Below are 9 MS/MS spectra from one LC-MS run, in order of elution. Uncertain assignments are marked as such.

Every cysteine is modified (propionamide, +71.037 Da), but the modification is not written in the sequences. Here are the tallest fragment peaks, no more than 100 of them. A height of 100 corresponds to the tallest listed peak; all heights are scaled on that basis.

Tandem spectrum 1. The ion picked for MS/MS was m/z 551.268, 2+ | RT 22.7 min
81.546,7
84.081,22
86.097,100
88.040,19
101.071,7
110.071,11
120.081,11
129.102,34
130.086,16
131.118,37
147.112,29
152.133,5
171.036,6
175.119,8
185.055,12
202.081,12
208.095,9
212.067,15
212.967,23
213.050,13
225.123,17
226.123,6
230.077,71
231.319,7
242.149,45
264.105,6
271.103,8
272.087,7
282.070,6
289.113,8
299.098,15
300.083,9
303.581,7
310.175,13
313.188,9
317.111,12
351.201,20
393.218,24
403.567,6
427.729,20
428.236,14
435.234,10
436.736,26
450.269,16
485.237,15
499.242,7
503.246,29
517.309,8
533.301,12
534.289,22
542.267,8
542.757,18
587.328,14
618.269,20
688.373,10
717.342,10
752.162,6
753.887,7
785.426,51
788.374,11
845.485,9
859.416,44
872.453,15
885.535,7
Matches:
1) DNSPTHVGFK, very high
Annotation: y1+ 147.112; y3+ 351.201; y4+ 450.269; y5+ 587.328; y6+ 688.373; y7+ 785.426; y7++ 393.218; y8+ 872.453; y8++ 436.736; b2+ 230.077; b3+ 317.111; y1-H2O+ 129.102; y1-NH3+ 130.086; y8-H2O++ 427.729; y9-NH3++ 485.237; b2-H2O+ 212.067; b2-NH3+ 213.050; b3-H2O+ 299.098; b3-NH3+ 300.083; a1+ 88.040; a2+ 202.081; a3+ 289.113; precursor-H2O++ 542.267; precursor-NH3++ 542.757; int(PTHV) 435.234; immonium K-NH3 84.081; immonium H 110.071; immonium F 120.081

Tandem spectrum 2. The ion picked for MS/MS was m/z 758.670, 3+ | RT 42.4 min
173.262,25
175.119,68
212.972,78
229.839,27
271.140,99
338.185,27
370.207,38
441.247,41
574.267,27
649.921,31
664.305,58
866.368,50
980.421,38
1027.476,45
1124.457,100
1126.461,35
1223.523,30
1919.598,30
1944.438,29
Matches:
1) AAQVAVANYNM[Oxidation]GSNSDYYYR picked at isotope +1, high
Annotation: y1+ 175.119; y2+ 338.185; y4+ 664.305; y6+ 866.368; y7+ 980.421; y9+ 1124.457; b3+ 271.140; b4+ 370.207; b5+ 441.247

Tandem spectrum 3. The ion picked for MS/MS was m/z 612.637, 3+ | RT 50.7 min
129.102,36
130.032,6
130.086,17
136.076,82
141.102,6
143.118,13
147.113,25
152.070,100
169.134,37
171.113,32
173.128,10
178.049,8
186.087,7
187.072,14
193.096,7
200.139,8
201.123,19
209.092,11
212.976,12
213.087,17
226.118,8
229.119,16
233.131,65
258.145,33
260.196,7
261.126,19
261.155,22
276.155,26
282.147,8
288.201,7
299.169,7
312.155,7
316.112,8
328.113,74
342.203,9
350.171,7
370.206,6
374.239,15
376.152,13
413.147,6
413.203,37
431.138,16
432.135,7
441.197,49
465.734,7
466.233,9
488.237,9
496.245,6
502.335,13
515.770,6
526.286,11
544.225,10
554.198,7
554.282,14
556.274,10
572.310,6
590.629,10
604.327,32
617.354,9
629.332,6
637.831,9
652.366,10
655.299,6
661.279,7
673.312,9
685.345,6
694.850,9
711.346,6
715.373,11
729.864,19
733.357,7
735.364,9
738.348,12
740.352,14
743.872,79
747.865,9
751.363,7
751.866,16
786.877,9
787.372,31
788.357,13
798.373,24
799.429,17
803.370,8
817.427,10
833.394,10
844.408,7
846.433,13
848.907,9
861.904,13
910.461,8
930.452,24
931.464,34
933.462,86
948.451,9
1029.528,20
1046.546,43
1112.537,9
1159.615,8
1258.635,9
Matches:
1) IGYP[Oxidation]DDIISNDDKLNK, low
Annotation: y1+ 147.113; y2+ 261.155; y3+ 374.239; y4+ 502.335; y5+ 617.354; y7+ 846.433; y8+ 933.462; y9+ 1046.546; y10+ 1159.615; y11++ 637.831; y13++ 751.866; y14++ 833.394; y15++ 861.904; b2+ 171.113; y1-H2O+ 129.102; y1-NH3+ 130.086; y9-NH3+ 1029.528; a2+ 143.118; int(DII) 342.203; int(SNDD) 432.135; immonium Y 136.076

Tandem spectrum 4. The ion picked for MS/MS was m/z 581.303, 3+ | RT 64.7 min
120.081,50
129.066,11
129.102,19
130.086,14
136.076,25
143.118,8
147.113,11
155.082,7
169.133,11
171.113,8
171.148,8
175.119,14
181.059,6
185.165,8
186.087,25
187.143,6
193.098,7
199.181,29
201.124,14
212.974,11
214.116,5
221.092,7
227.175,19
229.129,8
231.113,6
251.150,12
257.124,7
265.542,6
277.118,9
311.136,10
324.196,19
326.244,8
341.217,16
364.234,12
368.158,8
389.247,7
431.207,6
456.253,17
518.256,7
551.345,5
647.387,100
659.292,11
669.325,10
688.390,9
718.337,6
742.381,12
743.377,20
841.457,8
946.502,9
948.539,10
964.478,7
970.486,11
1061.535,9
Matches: none found

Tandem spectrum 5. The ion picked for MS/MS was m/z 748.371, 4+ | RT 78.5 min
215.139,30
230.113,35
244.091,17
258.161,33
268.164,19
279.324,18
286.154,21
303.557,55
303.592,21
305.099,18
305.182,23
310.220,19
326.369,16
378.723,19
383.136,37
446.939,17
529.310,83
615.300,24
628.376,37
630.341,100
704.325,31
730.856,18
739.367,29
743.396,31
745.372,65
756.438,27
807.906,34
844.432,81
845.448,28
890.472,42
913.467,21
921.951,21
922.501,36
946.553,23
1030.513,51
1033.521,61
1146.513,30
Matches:
1) QPCPSQYSAIKEEDLVVWVDPLDGTK picked at isotope +2, low
2) Q[Deamidated]PCPSQYSAIKEEDLVVWVDPLDGTK picked at isotope +1, very low
The extra dalton could be deamidation or an isotope peak.
Annotation for the first candidate: y3+ 305.182; y6+ 630.341; y7+ 745.372; y8+ 844.432; y9+ 1030.513; b10+ 1146.513; y16-NH3++ 913.467; b3-NH3+ 383.136

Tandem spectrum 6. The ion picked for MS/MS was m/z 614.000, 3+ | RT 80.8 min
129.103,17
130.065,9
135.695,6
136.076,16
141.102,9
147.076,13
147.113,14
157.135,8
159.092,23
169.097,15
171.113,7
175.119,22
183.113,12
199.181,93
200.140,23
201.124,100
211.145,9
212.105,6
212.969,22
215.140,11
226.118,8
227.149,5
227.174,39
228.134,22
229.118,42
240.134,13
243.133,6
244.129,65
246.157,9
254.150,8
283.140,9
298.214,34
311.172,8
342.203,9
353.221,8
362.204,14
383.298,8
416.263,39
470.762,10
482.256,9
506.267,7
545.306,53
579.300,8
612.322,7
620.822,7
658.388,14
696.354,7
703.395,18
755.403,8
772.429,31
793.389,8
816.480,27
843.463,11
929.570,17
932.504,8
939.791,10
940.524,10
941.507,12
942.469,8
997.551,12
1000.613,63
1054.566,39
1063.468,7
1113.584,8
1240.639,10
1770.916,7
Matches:
1) DILGTVWGGPANLEAVAR picked at isotope +1, very high
Annotation: y1+ 175.119; y2+ 246.157; y4+ 416.263; y5+ 545.306; y6+ 658.388; y7+ 772.429; y8+ 843.463; y9+ 940.524; y9++ 470.762; y10+ 997.551; y11+ 1054.566; y12+ 1240.639; y12++ 620.822; b2+ 229.118; b3+ 342.203; y7-NH3+ 755.403; y12-NH3++ 612.322; b5-H2O+ 482.256; a2+ 201.124; int(GGP) 212.105; int(GPA) 226.118; int(PAN) 283.140; immonium W 159.092

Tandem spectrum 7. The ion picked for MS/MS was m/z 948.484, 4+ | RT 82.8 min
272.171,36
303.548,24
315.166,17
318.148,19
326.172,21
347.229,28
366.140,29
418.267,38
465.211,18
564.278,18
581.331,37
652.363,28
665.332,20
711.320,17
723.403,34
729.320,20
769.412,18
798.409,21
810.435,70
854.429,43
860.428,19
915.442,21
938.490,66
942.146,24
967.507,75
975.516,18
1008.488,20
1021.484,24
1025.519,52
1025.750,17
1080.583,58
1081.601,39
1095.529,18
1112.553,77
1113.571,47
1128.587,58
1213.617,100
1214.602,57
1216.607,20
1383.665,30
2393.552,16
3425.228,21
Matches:
1) TFSFVM[Oxidation]PSLVEEIPLDKDDLGLITSSQSAAYAISK picked at isotope +2, high
Annotation: y3+ 347.229; y4+ 418.267; y5+ 581.331; y6+ 652.363; y7+ 723.403; y8+ 810.435; y9+ 938.490; y10+ 1025.519; y11+ 1112.553; y12+ 1213.617; b6+ 729.320; b12+ 1383.665; b17++ 975.516; y11-NH3+ 1095.529; y17-NH3++ 854.429; b3-H2O+ 318.148; b4-H2O+ 465.211; b5-H2O+ 564.278; b6-CH4SO+ 665.332; b6-H2O+ 711.320; b9-H2O+ 1008.488; int(PLD) 326.172

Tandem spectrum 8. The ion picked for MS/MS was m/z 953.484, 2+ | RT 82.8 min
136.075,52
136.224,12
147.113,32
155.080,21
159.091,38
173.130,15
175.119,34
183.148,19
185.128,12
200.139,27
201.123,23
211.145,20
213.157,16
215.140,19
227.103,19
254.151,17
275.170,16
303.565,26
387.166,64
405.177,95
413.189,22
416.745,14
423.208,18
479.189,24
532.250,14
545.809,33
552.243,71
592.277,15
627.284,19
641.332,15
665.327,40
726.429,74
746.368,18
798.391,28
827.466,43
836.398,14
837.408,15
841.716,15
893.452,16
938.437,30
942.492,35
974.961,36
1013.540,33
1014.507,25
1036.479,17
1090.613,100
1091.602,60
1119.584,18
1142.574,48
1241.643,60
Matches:
1) [Formyl]-AFTGFIVEADTPGVQIGR, high
Annotation: y1+ 175.119; y7+ 726.429; y8+ 827.466; y9+ 942.492; y10+ 1013.540; y11+ 1142.574; y12+ 1241.643; b4+ 405.177; b5+ 552.243; b6+ 665.327; b8+ 893.452; b4-H2O+ 387.166; int(PGV) 254.151

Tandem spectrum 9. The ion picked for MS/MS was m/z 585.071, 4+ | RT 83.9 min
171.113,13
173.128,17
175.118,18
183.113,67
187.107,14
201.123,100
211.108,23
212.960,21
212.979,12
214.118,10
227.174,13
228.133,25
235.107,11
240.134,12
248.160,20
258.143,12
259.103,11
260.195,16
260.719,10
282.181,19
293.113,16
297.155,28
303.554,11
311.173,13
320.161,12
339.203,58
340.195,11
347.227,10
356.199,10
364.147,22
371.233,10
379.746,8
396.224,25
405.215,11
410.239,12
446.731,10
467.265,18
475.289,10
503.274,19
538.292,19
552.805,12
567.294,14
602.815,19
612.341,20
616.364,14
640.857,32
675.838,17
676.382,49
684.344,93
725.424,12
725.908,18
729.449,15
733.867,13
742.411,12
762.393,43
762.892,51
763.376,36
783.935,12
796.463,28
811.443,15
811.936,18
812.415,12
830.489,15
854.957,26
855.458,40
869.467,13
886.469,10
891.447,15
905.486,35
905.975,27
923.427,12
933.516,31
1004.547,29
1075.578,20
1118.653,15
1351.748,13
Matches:
1) ISVAGVTSGNVAYLAHAIHQVTK picked at isotope +1, moderate
2) ISVAGVTSGN[Deamidated]VAYLAHAIHQVTK, very low
The extra dalton could be deamidation or an isotope peak.
Annotation for the first candidate: y2+ 248.160; y3+ 347.227; y4+ 475.289; y5+ 612.341; y6+ 725.424; y7+ 796.463; y8+ 933.516; y8++ 467.265; y9+ 1004.547; y11++ 640.857; y12+ 1351.748; y12++ 676.382; y13++ 725.908; y15++ 811.443; y16++ 854.957; y17++ 905.486; b2+ 201.123; b4+ 371.233; b10+ 886.469; b2-H2O+ 183.113; b3-H2O+ 282.181; b5-H2O+ 410.239; b16-NH3++ 762.393; a2+ 173.128; int(VAG) 228.133; int(SVA-H2O) 240.134; int(SVA) 258.143; int(SGN) 259.103; b16-NH3++ isotope 762.892; y16++ isotope 855.458

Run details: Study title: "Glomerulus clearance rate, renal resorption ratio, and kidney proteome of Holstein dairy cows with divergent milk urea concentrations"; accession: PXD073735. Species: Bos taurus. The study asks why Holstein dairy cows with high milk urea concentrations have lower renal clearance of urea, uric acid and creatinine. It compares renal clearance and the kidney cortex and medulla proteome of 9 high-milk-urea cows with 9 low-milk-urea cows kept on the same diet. Kidney cortex and medulla powder was lysed, separated by SDS-PAGE, and each lane cut into 10 slices for in-gel trypsin digestion. Peptides were run on EASY-nLC 1200 C18 nanoLC with a Q Exactive HF Orbitrap; slice data merged per animal. Experimental condition: strain: German Holstein; material: kidney cortex and medulla; medium: total mixed ration, 15% crude protein. Proteolysis: trypsin. Instrument: Q Exactive HF.